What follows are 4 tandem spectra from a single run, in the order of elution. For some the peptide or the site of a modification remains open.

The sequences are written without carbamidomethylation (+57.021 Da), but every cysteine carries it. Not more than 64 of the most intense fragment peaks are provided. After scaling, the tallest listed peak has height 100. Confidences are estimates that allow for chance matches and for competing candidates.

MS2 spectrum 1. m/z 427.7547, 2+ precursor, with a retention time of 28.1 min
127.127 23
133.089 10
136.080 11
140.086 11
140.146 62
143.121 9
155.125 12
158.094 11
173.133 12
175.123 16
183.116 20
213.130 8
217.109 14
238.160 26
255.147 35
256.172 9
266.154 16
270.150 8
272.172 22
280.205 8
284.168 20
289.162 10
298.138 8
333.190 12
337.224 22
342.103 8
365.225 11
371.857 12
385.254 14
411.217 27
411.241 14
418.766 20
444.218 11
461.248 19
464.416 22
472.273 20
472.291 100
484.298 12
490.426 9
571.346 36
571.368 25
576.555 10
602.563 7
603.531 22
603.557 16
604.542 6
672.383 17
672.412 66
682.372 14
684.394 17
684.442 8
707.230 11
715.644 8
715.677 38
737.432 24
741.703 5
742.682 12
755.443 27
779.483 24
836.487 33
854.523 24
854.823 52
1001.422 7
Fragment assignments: nothing assigned
Best match: no confident match

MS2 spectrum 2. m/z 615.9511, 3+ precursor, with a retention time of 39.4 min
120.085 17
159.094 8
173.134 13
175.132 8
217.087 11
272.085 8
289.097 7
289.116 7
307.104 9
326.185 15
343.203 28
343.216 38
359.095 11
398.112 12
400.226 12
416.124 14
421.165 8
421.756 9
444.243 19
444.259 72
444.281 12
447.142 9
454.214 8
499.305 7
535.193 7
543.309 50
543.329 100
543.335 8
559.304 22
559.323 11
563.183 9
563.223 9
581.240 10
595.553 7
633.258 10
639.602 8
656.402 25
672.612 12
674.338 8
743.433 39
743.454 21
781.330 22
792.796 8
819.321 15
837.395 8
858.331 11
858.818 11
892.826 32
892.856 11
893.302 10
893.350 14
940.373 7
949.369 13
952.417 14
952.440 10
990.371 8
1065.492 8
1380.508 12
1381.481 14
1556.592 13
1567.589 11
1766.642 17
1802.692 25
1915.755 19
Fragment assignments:
| m/z | ion |
|---|---|
| 559.304 | y5 |
| 781.330 | b7 |
| 444.243 | y4-H2O |
| 952.417 | y8 |
| 447.142 | b4-NH3 |
| 563.223 | b5 |
| 674.338 | y6 |
| 1065.492 | y9 |
| 837.395 | y7 |
Best match: QMGM[Oxidation]VFALDYDPVESK
ID confidence: tentative, 60%
Competing matches: QM[Oxidation]GMVFALDYDPVESK (speculative, 30%)
Protein match: Pro-epidermal growth factor (Egf, P01132)

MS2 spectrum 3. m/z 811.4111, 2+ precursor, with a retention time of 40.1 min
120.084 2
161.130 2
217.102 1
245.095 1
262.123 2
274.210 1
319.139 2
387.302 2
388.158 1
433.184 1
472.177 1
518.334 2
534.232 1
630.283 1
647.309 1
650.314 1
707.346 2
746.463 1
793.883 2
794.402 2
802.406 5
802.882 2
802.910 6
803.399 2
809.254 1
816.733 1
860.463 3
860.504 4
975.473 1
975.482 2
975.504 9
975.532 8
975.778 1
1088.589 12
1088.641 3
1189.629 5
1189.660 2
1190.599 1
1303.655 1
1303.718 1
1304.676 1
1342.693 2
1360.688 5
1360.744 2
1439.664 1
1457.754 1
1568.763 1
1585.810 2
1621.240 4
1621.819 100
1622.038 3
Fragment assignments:
| m/z | ion |
|---|---|
| 1621.819 | precursor |
| 1088.589 | y10 |
| 975.504 | y9 |
| 802.910 | precursor-H2O^2+ M+1 |
| 802.406 | precursor-H2O^2+ |
| 1189.629 | y11 |
| 630.283 | b5-NH3 |
| 647.309 | b5 |
| 433.184 | b3 |
| 1457.754 | y13-NH3 |
| 534.232 | b4 |
Best match: M[Oxidation]RETLGKNTTEPTK
ID confidence: tentative, 45%

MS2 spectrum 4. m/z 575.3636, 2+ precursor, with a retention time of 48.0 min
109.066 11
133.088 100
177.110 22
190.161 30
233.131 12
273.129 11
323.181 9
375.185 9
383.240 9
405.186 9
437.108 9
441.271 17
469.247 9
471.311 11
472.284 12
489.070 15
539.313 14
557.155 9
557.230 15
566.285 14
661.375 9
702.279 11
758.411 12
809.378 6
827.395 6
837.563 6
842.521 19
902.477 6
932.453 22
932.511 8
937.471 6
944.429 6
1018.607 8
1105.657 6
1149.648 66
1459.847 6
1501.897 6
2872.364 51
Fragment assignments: nothing assigned
Best match: no confident match

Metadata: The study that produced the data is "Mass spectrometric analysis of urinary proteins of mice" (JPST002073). organism=Mus musculus. Mouse urinary proteins analysed by semiquantitative LC-MS/MS on a TripleTOF 5600. The sample: material: urine. Proteolytic enzyme: trypsin. Instrument | TripleTOF 5600.